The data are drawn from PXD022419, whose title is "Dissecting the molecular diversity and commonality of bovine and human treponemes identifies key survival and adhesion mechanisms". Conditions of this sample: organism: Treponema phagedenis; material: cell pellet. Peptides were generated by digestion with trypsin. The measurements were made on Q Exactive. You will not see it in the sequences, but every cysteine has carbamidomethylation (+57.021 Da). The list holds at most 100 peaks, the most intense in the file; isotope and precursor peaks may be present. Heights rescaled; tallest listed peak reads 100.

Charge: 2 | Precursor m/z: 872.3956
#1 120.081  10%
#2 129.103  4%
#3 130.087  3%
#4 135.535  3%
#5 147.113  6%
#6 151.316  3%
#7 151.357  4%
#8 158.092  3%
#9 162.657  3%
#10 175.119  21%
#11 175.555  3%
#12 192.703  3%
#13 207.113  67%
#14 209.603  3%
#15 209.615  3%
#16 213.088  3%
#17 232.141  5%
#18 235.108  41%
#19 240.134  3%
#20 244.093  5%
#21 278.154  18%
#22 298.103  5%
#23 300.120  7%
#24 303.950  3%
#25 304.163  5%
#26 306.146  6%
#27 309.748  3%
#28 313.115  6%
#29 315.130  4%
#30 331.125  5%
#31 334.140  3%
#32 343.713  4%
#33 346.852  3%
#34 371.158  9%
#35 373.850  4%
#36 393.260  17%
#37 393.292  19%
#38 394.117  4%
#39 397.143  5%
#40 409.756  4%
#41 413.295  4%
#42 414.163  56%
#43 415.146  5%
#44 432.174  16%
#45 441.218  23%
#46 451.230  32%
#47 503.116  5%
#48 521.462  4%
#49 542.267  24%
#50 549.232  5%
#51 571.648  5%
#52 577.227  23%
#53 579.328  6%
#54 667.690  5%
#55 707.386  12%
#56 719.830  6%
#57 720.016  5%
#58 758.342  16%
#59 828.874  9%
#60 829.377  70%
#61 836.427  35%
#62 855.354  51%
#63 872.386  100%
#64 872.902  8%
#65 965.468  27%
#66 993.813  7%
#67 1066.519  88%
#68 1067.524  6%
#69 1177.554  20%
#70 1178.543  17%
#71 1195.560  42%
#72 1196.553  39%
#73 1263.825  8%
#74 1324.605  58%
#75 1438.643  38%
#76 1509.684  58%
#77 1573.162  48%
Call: SFANEETEEQKFER (prob. 99%)
Chemical formula: C74H110N20O29; Monoisotopic mass: 1742.7748 Da; Error: +1.1 ppm; Intensity explained: 50%; Cleavages seen: 13 of 13; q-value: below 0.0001
Annotation: 175.119 y1; 304.163 y2; 451.230 y3; 579.328 y4; 707.386 y5; 836.427 y6; 965.468 y7; 1066.519 y8; 1195.560 y9; 1324.605 y10; 1438.643 y11; 719.830 y11++; 1509.684 y12; 828.874 y13++; 235.108 b2; 306.146 b3; 549.232 b5; 158.092 y1-NH3; 1177.554 y9-H2O; 207.113 a2; 278.154 a3; 244.093 NE internal; 315.130 ANE internal; 120.081 immonium F; 1067.524 y8 13C; 1196.553 y9 13C